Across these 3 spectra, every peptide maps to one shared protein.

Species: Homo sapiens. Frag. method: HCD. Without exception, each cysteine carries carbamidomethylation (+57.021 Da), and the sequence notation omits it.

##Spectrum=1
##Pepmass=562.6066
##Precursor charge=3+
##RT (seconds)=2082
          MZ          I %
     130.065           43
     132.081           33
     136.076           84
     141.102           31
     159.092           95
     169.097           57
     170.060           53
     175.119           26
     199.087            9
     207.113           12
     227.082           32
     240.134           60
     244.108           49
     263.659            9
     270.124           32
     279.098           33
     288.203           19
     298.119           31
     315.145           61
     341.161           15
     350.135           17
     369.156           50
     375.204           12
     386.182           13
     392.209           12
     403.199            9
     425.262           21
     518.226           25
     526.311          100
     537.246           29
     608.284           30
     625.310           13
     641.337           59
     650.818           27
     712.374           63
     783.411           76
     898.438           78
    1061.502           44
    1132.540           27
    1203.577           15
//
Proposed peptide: WGAAPAAYDAADTHLR - 99%
Fragment annotation: imm. Y 136.08 | internal-AP-28 141.10 | imm. W 159.09 | internal-AP 169.10 | y1 175.12 | internal-AAP 240.13 | b2 244.11 | y4^2 263.66 | internal-YD 279.10 | y2 288.20 | b3 315.15 | internal-AYD 350.14 | b4 386.18 | y7^2 392.21 | internal-PAAY 403.20 | y3 425.26 | internal-PAAYD 518.23 | y4 526.31 | b7 625.31 | y5 641.34 | y12^2 650.82 | y6 712.37 | y7 783.41 | y8 898.44 | y9 1061.50 | y10 1132.54 | y11 1203.58

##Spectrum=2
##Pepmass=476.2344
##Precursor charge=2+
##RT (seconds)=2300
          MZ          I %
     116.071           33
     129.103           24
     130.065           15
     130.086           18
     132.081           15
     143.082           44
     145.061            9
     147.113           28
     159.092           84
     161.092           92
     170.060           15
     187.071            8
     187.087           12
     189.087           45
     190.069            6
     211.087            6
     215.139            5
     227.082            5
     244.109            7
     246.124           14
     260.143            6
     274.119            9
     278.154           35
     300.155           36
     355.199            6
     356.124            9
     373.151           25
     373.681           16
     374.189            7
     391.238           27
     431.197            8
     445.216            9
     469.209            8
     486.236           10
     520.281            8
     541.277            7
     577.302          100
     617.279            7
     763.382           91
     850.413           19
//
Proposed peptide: TSWGELMK - 99%
Fragment annotation: y1-18 129.10 | y1-17 130.09 | y1 147.11 | imm. W 159.09 | a2 161.09 | internal-GE 187.07 | b2 189.09 | internal-WG 244.11 | internal-SW-28 246.12 | y2-18 260.14 | internal-SW 274.12 | y2 278.15 | internal-GEL 300.16 | internal-WGE 373.15 | y6-17^2 373.68 | y3 391.24 | internal-GELM 431.20 | internal-WGEL 486.24 | y4 520.28 | y5 577.30 | y6 763.38 | y7 850.41

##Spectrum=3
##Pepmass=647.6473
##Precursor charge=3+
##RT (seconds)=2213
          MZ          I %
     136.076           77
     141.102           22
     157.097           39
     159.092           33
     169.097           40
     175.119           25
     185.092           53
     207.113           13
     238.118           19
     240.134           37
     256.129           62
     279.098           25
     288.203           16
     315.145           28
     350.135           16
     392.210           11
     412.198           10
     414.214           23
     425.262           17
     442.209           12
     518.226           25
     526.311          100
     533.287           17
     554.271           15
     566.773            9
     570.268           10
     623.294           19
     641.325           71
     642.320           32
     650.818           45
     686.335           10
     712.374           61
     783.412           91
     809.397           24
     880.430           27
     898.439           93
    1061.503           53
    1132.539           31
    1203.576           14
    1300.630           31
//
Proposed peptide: SPAWGAAPAAYDAADTHLR - 99%
Fragment annotation: imm. Y 136.08 | internal-PA-28 141.10 | a2 157.10 | imm. W 159.09 | internal-PA 169.10 | y1 175.12 | b2 185.09 | b3-18 238.12 | internal-AAP 240.13 | b3 256.13 | internal-YD 279.10 | y2 288.20 | internal-AWG 315.15 | internal-AYD 350.14 | y7^2 392.21 | internal-PAWG 412.20 | a4 414.21 | y3 425.26 | b4 442.21 | internal-PAAYD 518.23 | y4 526.31 | internal-PAWGAA 554.27 | y10^2 566.77 | b6 570.27 | b7-18 623.29 | y12^2 650.82 | y13^2 686.34 | y6 712.37 | y7 783.41 | b9 809.40 | b10 880.43 | y8 898.44 | y9 1061.50 | y10 1132.54 | y11 1203.58 | y12 1300.63

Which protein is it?
Guanidinoacetate N-methyltransferase (GAMT, Q14353).

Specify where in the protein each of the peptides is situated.
SPAWGAAPAAYDAADTHLR (17-35), WGAAPAAYDAADTHLR (20-35), TSWGELMK (172-179).

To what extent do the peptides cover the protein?
The coverage comes to 27 of 236 residues, or 11%.